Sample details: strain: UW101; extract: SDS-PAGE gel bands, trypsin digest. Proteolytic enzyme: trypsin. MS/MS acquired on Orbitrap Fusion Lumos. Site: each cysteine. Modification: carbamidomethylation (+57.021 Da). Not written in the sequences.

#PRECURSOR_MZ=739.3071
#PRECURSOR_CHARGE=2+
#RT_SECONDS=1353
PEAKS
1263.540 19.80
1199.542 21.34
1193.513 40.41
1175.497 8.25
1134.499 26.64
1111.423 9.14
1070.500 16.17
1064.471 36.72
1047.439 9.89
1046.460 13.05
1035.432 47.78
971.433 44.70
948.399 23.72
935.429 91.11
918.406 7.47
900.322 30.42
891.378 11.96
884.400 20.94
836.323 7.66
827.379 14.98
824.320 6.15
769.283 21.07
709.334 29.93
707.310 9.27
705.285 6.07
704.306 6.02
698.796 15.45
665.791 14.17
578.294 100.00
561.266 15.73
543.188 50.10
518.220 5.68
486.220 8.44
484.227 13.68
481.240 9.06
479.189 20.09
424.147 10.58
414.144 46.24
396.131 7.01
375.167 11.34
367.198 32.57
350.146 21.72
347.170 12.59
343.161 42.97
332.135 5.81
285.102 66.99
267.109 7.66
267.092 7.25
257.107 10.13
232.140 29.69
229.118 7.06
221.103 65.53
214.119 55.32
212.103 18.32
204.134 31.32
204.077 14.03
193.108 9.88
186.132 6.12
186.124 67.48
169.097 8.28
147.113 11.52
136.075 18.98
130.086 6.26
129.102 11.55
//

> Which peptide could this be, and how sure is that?
M(ox)HEEPEMPNYGK [near certain, 99%]

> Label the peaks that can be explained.
129.102 [y1-H2O+] | 130.086 [y1-NH3+] | 136.075 [immonium Y] | 147.113 [y1+] | 186.124 [y2-H2O+] | 204.134 [y2+] | 212.103 [PN internal] | 221.103 [b2-CH4SO+] | 257.107 [a2+] | 267.092 [b2-H2O+] | 267.109 [HE internal] | 285.102 [b2+] | 350.146 [b3-CH4SO+] | 367.198 [y3+] | 375.167 [PNY internal] | 396.131 [b3-H2O+] | 414.144 [b3+] | 479.189 [b4-CH4SO+] | 481.240 [y4+] | 543.188 [b4+] | 561.266 [y5-NH3+] | 578.294 [y5+] | 665.791 [y11++] | 705.285 [b6-CH4SO+] | 707.310 [precursor-CH4SO++] | 709.334 [y6+] | 769.283 [b6+] | 836.323 [b7-CH4SO+] | 900.322 [b7+] | 918.406 [y8-NH3+] | 935.429 [y8+] | 1046.460 [y9-H2O+] | 1047.439 [y9-NH3+] | 1064.471 [y9+] | 1111.423 [b9+] | 1175.497 [y10-H2O+] | 1193.513 [y10+]
Probable second peptide in the scan: NVEVSGPYM(ox)HDGR/2 at m/z 738.83, with 214.119 [b2+] | 232.140 [y2+] | 343.161 [b3+] | 347.170 [y3+] | 484.227 [y4+] | 891.378 [y7+] | 948.399 [y8+] | 1035.432 [y9+] | 1134.499 [y10+] | 1263.540 [y11+]